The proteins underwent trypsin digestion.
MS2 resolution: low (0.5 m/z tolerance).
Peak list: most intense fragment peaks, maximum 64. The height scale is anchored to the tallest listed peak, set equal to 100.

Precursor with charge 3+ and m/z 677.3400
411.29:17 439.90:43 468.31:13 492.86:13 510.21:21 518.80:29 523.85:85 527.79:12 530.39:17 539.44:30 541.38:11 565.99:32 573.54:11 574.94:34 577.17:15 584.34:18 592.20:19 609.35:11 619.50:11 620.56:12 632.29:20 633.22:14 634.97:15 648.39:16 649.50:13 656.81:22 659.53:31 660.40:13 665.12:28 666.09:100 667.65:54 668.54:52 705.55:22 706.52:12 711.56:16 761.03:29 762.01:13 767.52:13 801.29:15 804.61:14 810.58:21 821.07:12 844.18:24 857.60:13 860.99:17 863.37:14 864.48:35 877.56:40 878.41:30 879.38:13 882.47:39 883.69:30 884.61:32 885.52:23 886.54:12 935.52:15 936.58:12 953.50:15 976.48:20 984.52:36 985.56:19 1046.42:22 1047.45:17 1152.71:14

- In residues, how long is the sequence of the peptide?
  It contains 19 residues.

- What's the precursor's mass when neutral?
  Taking the proton mass 1.00728 off the m/z and then multiplying by 3 gives 2028.998 Da.

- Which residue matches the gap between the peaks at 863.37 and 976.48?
  A difference of 113.11 is observed; it matches leucine or isoleucine (L/I), residue mass 113.08.

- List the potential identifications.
  GTNADKFEITADTGVVTYK
Reliability: high
Other possibilities: none

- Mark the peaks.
  y_6	666.09
y_8	882.47
b_11²⁺	574.94
b_11-H2O²⁺	565.99
b_10²⁺	539.44
b_15²⁺	761.03
y_15²⁺	844.18
b_16²⁺	810.58
y_4	510.21
b_9	976.48
b_12²⁺	632.29
y_11²⁺	584.34
y_3	411.29
b_17²⁺	860.99
b_14²⁺	711.56
y_9	953.50
b_8	863.37
y_7	767.52
y_10²⁺	527.79
y_5	609.35

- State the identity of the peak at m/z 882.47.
  Identity of m/z 882.47: y_8 - the last 8 residues (DTGVVTYK), charge 1+.

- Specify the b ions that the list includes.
  b8, b9, b10, b11, b12, b14, b15, b16 and b17.

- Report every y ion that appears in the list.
  y3, y4, y5, y6, y7, y8, y9, y10, y11 and y15.

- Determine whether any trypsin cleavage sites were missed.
  Yes: after K6 (1 in all).